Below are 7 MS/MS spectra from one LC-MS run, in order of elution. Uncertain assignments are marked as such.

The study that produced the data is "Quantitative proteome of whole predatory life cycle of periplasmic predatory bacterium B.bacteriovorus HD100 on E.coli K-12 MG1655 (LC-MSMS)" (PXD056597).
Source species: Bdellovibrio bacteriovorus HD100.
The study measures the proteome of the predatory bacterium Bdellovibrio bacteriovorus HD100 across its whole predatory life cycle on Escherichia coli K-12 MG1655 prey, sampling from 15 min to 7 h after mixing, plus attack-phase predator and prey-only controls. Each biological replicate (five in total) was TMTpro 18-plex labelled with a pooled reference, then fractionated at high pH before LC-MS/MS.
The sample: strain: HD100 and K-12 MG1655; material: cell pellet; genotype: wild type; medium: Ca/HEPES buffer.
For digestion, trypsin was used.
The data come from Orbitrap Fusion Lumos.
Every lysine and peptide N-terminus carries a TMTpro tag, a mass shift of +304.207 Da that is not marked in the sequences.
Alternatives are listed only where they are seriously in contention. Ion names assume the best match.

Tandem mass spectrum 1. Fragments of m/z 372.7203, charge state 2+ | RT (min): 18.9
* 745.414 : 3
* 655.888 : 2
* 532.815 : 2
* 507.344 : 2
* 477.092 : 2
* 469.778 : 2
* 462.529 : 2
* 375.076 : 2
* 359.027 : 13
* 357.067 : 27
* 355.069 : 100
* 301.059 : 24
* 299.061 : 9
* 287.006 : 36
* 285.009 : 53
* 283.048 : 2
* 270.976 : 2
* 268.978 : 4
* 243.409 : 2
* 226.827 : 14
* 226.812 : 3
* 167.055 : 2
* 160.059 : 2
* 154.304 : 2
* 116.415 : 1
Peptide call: unknown

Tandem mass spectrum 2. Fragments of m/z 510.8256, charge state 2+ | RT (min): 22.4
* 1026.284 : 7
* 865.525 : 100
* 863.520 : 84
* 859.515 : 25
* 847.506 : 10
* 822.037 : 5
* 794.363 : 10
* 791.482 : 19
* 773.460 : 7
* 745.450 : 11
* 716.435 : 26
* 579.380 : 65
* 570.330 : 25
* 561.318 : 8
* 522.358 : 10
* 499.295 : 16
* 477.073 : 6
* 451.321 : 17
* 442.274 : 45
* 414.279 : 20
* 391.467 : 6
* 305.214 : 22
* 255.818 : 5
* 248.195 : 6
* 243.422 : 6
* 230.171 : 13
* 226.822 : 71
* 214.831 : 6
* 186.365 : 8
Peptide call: unknown

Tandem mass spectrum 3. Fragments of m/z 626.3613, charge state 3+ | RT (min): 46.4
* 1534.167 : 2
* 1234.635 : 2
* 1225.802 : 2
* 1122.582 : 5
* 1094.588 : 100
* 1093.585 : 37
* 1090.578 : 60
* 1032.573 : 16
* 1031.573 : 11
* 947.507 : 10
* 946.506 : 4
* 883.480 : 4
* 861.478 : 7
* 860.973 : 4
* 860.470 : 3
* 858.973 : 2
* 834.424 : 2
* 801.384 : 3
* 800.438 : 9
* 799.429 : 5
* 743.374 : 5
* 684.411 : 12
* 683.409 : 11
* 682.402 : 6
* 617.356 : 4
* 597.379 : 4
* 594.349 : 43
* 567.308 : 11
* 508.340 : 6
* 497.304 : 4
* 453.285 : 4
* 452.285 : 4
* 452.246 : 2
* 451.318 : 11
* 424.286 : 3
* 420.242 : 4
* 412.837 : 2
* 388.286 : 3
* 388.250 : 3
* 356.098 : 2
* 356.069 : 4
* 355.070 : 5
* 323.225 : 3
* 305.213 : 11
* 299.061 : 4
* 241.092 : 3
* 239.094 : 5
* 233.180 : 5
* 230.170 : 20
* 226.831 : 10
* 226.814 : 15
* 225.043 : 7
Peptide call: no peptide assigned

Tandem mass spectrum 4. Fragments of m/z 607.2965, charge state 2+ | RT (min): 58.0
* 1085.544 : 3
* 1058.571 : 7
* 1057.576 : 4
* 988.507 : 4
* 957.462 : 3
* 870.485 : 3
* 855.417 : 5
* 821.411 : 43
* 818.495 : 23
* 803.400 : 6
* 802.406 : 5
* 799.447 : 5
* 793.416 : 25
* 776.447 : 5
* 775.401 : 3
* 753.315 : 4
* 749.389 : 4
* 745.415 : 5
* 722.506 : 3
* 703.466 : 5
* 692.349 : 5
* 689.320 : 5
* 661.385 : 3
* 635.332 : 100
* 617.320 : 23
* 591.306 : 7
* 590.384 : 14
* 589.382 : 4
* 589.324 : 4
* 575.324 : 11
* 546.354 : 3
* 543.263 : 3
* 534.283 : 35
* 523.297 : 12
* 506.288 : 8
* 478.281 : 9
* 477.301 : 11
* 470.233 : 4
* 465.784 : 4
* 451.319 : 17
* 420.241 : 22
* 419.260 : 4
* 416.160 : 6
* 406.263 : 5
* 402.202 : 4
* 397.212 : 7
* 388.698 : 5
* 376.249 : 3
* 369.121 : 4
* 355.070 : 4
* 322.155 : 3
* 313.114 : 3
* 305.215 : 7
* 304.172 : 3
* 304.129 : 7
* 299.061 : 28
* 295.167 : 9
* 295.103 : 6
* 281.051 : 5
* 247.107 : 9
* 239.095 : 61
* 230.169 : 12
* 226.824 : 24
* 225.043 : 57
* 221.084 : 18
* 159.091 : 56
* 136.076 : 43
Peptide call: no confident match

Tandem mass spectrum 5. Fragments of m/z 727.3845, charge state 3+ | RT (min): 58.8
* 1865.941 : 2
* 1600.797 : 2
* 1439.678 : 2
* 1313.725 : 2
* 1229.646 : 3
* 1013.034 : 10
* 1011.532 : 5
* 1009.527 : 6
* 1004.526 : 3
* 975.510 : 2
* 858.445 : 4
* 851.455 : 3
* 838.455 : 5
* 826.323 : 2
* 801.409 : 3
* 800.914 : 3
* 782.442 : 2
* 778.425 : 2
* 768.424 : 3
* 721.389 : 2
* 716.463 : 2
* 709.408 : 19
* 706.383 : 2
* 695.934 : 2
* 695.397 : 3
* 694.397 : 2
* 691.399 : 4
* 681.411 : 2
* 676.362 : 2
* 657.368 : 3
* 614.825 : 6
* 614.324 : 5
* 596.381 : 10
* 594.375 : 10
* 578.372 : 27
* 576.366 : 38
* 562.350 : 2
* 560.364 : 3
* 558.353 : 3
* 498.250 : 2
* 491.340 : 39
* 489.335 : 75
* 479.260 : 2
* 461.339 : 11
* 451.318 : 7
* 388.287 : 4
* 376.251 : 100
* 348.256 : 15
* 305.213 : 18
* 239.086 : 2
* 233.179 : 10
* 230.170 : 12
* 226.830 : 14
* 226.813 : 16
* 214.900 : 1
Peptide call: unidentified

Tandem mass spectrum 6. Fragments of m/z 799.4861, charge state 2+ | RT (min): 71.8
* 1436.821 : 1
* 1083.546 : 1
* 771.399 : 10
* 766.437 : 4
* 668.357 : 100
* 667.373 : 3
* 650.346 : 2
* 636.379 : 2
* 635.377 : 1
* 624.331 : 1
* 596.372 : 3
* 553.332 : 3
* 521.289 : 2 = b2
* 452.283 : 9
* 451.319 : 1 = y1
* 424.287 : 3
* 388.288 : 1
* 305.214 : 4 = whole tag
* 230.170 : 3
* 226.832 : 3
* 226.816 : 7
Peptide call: TDVISVDLK, probability 45% or something unlisted, probability 55%

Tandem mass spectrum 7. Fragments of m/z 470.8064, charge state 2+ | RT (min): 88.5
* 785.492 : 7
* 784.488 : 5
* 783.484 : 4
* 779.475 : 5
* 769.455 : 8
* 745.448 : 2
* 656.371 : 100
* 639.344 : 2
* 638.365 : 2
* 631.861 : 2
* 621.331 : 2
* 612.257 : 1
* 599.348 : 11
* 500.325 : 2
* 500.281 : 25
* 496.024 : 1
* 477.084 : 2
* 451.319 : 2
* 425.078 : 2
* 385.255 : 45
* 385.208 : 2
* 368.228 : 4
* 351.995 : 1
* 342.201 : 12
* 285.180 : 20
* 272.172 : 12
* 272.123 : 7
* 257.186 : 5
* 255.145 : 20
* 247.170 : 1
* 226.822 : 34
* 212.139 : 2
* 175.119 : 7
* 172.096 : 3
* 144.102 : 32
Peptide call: unidentified